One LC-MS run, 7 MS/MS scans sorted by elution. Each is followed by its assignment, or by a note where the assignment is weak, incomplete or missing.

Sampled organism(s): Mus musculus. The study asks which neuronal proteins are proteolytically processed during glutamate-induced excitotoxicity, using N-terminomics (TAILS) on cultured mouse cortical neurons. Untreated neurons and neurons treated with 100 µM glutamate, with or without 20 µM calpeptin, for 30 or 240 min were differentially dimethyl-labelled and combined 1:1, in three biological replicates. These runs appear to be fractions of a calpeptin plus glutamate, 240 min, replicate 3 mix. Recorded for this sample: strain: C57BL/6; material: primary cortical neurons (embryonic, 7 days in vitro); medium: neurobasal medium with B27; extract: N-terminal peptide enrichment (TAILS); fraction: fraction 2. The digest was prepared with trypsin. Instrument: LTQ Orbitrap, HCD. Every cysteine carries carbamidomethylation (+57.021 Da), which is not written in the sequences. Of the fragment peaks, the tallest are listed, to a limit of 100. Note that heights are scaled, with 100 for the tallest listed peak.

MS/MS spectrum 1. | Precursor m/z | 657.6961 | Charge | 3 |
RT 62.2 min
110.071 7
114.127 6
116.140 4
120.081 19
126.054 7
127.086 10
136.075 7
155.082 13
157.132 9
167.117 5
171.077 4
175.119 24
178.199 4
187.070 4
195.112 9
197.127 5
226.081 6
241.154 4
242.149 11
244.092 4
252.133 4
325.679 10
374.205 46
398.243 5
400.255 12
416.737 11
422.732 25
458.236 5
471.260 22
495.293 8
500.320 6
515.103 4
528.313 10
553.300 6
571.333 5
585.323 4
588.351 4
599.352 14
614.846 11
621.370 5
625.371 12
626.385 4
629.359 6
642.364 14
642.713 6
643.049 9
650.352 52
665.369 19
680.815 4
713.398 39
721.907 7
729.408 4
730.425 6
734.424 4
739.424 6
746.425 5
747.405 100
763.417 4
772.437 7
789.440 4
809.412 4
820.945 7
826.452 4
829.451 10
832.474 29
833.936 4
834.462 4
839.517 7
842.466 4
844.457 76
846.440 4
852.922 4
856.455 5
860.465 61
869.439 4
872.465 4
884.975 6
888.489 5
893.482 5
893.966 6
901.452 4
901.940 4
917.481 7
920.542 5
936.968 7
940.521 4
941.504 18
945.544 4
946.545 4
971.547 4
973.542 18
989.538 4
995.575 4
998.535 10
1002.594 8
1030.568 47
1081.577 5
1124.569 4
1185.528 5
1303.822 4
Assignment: AATK[+28.0313]QAGGFLGPPPPSGK[+28.0313]FS (confidence 0.85)
Calculated monoisotopic mass: 1970.0625 Da
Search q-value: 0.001
Source protein: Calcium load-activated calcium channel (Tmco1, Q921L3)
Annotation:
y5 553.300
y6 650.352
y6 2+ 325.679
y7 747.405
y7 2+ 374.205
y8 844.457
y8 2+ 422.732
y9 941.504
y9 2+ 471.260
y10 998.535
b4 400.255
b5 528.313
b6 599.352
b8 713.398
b9 860.465
b10 973.542
b11 1030.568
y8-H2O 826.452
a5 500.320
a9 832.474
internal GP-CO 127.086
internal GP 155.082
internal PP-CO 167.117
internal PP 195.112
internal GPP 252.133
internal PSGK[+28.0313] 398.243
internal PPSGK[+28.0313] 495.293
internal PPSGK[+28.0313]F 642.364
imm(F) 120.081

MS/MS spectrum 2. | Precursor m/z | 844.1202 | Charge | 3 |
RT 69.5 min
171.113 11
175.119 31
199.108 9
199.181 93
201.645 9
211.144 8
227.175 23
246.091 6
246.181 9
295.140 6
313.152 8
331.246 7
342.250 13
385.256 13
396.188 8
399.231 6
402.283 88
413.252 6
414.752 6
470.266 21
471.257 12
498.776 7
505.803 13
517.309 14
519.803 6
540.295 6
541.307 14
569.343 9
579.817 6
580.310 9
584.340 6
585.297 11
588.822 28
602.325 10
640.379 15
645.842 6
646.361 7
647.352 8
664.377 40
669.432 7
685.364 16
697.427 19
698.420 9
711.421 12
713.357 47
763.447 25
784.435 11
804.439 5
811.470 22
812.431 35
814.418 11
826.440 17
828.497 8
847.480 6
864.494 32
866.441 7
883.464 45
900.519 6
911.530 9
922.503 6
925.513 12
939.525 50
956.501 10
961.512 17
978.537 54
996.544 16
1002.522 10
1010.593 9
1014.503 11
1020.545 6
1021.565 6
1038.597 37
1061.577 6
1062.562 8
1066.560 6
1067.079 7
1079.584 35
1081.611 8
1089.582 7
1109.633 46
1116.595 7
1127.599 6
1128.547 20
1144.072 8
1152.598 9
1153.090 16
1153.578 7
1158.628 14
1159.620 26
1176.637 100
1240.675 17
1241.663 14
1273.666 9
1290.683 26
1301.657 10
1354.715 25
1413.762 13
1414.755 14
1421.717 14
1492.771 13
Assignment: LIGDAAK[+28.0313]NQVAMNPTNTVFDAK[+28.0313]R (confidence 0.85)
Calculated monoisotopic mass: 2529.3373 Da
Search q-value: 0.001
Source protein: Heat shock cognate 71 kDa protein (Hspa8, P63017)
Annotation:
y1 175.119
y2 331.246
y3 402.283
y3 2+ 201.645
y4 517.309
y5 664.377
y6 763.447
y7 864.494
y8 978.537
y9 1079.584
y9 2+ 540.295
y10 1176.637
y10 2+ 588.822
y11 1290.683
y11 2+ 645.842
y12 1421.717
y13 1492.771
y19 2+ 1066.560
y21 2+ 1152.598
b2 227.175
b5 470.266
b7 697.427
b8 811.470
b9 939.525
b10 1038.597
b10 2+ 519.803
b11 1109.633
b12 1240.675
b13 1354.715
y3-NH3 385.256
y5-H2O 646.361
y5-NH3 647.352
y8-NH3 961.512
y9-H2O 1061.577
y9-NH3 1062.562
y10-H2O 1158.628
y10-NH3 1159.620
y10-H2O 2+ 579.817
y10-NH3 2+ 580.310
y11-NH3 1273.666
y21-NH3 2+ 1144.072
b9-NH3 922.503
b10-NH3 1021.565
a2 199.181
a7 669.432
a9 911.530
internal IG 171.113
internal PT 199.108
internal MN 246.091
internal NPT-H2O 295.140
internal NPT 313.152
internal AAK[+28.0313]N 413.252
y21 2+ 13C 1153.090

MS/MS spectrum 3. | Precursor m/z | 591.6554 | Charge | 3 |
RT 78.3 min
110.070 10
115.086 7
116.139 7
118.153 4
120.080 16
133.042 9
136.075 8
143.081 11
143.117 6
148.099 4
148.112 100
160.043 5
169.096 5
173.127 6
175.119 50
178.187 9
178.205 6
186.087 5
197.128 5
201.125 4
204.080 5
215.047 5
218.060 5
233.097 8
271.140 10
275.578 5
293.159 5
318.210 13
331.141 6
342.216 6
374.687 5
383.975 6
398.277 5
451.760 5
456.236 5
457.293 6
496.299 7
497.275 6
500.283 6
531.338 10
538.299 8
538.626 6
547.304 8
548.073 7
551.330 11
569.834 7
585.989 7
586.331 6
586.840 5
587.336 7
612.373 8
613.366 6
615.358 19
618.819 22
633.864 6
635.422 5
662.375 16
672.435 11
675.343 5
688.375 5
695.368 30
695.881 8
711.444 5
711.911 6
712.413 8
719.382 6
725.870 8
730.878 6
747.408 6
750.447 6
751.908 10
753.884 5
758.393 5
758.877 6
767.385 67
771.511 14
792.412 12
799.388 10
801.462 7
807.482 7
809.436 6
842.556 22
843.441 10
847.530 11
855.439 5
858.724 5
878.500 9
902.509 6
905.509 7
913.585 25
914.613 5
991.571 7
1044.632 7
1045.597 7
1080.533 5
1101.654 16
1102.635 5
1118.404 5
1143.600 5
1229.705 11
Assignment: AAQLCGAGMAAVVEK[+28.0313]IR (confidence 0.85)
Calculated monoisotopic mass: 1771.9437 Da
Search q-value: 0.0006
Source protein: Hexokinase-1 (Hk1, P17710)
Annotation:
y1 175.119
y5 672.435
y6 771.511
y7 842.556
y8 913.585
y8 2+ 457.293
y9 1044.632
y10 1101.654
y10 2+ 551.330
y11 2+ 586.840
y12 1229.705
y12 2+ 615.358
y13 2+ 695.368
y14 2+ 751.908
b2 143.081
b3 271.140
a2 115.086
p-NH3 3+ 585.989
internal GAG 186.087
internal LCG 331.141
imm(C(cam)) 133.042

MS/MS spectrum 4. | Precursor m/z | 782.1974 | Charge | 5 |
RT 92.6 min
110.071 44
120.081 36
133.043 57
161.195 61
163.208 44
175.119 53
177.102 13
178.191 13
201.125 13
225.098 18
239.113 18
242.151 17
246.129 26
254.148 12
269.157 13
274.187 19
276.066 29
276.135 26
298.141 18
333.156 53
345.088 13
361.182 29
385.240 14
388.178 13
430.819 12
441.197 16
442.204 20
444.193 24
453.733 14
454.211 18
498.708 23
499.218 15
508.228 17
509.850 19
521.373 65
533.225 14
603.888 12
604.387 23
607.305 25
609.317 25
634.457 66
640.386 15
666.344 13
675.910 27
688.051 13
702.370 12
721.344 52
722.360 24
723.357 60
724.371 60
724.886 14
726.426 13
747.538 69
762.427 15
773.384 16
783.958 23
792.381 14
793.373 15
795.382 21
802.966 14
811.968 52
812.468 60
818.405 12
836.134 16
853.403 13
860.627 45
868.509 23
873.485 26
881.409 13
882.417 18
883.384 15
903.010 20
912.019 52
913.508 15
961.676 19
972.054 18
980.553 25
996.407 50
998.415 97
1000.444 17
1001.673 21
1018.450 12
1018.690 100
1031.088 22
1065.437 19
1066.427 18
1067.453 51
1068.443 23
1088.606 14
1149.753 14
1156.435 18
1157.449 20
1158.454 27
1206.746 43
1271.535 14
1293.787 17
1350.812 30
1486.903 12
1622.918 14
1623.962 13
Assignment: [+32.0564]-K[+32.0564]ECENCDCLQGFQLTHSLGGGTGSGMGTLLISK[+32.0564]VR (confidence 0.90)
Calculated monoisotopic mass: 3905.9650 Da
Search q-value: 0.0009
Source protein: Tubulin beta-3 chain (Tubb3, Q9ERD7)
Annotation:
y1 175.119
y2 274.187
y4 521.373
y5 634.457
y6 747.538
y7 860.627
y7 2+ 430.819
y8 961.676
y9 1018.690
y9 2+ 509.850
y10 1149.753
y11 1206.746
y11 2+ 603.888
y12 1293.787
y13 1350.812
y13 2+ 675.910
y14 2+ 726.426
y17 1622.918
y17 2+ 811.968
y18 2+ 868.509
y19 2+ 912.019
y20 2+ 980.553
y21 2+ 1031.088
y25 3+ 836.134
b7 1000.444
y9-NH3 1001.673
y17-H2O 2+ 802.966
y19-H2O 2+ 903.010
y20-NH3 2+ 972.054
internal QGF 333.156
imm(H) 110.071
imm(F) 120.081
imm(C(cam)) 133.043
y17 2+ 13C 812.468

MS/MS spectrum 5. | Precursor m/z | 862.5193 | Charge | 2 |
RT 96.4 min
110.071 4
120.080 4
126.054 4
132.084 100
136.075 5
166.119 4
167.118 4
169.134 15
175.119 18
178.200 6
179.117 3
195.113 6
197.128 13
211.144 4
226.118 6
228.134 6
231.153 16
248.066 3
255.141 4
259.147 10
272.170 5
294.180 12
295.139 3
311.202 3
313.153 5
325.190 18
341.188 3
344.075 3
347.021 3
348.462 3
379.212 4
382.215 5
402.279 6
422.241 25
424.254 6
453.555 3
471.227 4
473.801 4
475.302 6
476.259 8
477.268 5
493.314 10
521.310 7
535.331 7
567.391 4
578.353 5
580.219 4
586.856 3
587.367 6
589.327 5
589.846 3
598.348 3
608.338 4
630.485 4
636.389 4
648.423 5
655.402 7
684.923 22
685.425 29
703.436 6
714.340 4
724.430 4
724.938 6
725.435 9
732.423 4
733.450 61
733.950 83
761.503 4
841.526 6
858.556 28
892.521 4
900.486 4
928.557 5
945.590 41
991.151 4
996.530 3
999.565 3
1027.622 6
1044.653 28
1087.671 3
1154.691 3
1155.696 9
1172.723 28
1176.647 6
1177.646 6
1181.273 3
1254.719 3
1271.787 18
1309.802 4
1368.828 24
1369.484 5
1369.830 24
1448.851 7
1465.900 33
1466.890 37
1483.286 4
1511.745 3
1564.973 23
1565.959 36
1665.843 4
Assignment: [+28.0313]-MVPPVQVSPLIK[+28.0313]FGR (confidence 0.90)
Calculated monoisotopic mass: 1723.0219 Da
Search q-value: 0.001
Source protein: ATP synthase F(0) complex subunit e, mitochondrial (Atp5me, Q06185)
Annotation:
y1 175.119
y3 379.212
y4 535.331
y5 648.423
y6 761.503
y7 858.556
y8 945.590
y9 1044.653
y10 1172.723
y10 2+ 586.856
y11 1271.787
y11 2+ 636.389
y12 1368.828
y12 2+ 684.923
y13 1465.900
y13 2+ 733.450
y14 1564.973
b2 259.147
y7-NH3 841.526
y8-NH3 928.557
y9-NH3 1027.622
y10-H2O 1154.691
y10-NH3 1155.696
y10-NH3 2+ 578.353
y13-NH3 1448.851
y13-H2O 2+ 724.430
y13-NH3 2+ 724.938
a1 132.084
a2 231.153
internal PP-CO 167.118
internal VP-CO 169.134
internal PP 195.113
internal VP 197.128
internal PL 211.144
internal VQ 228.134
internal VPP 294.180
internal PVQ 325.190
internal PPVQ 422.241
internal PVQV 424.254
internal PPVQV 521.310
internal PPVQVS 608.338
imm(F) 120.080
y12 2+ 13C 685.425
y13-NH3 2+ 13C 725.435
y13 2+ 13C 733.950
y12 13C 1369.830

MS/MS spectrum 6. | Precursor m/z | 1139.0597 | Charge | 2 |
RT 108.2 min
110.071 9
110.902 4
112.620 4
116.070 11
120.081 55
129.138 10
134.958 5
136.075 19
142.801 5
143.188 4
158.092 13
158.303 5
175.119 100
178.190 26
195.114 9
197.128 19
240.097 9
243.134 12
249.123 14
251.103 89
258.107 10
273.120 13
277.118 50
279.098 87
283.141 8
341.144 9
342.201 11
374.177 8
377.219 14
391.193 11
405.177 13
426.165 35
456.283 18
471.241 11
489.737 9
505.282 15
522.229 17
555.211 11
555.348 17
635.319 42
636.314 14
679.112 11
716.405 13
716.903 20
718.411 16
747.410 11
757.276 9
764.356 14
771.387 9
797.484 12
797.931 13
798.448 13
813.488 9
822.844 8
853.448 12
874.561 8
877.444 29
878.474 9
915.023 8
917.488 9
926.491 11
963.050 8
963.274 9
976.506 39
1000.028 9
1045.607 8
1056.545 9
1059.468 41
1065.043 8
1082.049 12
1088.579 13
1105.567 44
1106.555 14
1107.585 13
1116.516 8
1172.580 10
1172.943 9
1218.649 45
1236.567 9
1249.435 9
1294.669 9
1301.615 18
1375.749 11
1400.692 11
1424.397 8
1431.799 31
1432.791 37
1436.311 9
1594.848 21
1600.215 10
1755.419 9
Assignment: DYFEQYGK[+28.0313]IEVIEIMTDR (confidence 0.90)
Calculated monoisotopic mass: 2276.1035 Da
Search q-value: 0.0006
Annotation:
y1 175.119
y3 391.193
y4 522.229
y5 635.319
y6 764.356
y7 877.444
y8 976.506
y9 1105.567
y10 1218.649
y12 1431.799
y12 2+ 716.405
y13 1594.848
y13 2+ 797.931
y15 2+ 926.491
y16 2+ 1000.028
b2 279.098
b3 426.165
b4 555.211
b8 1059.468
b9 1172.580
b10 1301.615
b11 1400.692
y1-NH3 158.092
y2-NH3 273.120
y14-NH3 2+ 853.448
y15-H2O 2+ 917.488
a2 251.103
internal IE 243.134
internal FE-CO 249.123
internal FE 277.118
internal IEV 342.201
internal EIM 374.177
internal YGK[+28.0313] 377.219
internal FEQ 405.177
internal GK[+28.0313]IE 456.283
internal QYGK[+28.0313] 505.282
imm(F) 120.081
imm(Y) 136.075
y12 2+ 13C 716.903
y12 13C 1432.791

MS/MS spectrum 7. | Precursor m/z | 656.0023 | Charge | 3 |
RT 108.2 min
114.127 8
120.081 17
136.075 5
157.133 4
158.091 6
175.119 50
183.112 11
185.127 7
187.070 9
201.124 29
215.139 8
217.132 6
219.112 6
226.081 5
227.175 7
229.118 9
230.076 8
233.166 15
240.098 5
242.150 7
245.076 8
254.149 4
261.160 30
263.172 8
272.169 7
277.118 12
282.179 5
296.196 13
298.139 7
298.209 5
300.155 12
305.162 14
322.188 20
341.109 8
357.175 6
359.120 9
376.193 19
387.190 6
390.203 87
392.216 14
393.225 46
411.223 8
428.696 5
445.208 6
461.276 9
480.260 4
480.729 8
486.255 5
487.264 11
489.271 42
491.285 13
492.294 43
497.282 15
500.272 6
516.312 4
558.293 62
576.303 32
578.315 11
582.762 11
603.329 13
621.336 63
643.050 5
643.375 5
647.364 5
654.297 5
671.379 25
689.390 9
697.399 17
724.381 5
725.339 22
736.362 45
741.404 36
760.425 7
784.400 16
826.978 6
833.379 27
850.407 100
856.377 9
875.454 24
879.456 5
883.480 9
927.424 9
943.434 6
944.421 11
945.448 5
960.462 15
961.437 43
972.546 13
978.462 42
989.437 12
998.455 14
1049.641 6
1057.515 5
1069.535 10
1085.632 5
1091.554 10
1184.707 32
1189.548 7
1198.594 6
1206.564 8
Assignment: VFE[+14.0157]VSLADLQNDEVAFR (confidence 0.30)
Annotation:
y1 175.119
y2 322.188
y3 393.225
y4 492.294
y5 621.336
y6 736.362
y7 850.407
y8 978.462
y9 1091.554
b3 390.203
b4 489.271
b5 576.303
b6 689.390
b7 760.425
b8 875.454
y1-NH3 158.091
y2-NH3 305.162
y5-H2O 603.329
y7-NH3 833.379
y8-H2O 960.462
y8-NH3 961.437
y8-H2O 2+ 480.729
y10-NH3 1189.548
b5-H2O 558.293
b6-H2O 671.379
a4 461.276
internal LA-CO 157.133
internal SL-H2O 183.112
internal LA 185.127
internal AD 187.070
internal SL 201.124
internal AF 219.112
internal DL 229.118
internal ND 230.076
internal LQ 242.150
internal DE 245.076
internal LAD 300.155
internal NDE-H2O 341.109
internal DLQ 357.175
internal NDE 359.120
internal SLAD 387.190
imm(F) 120.081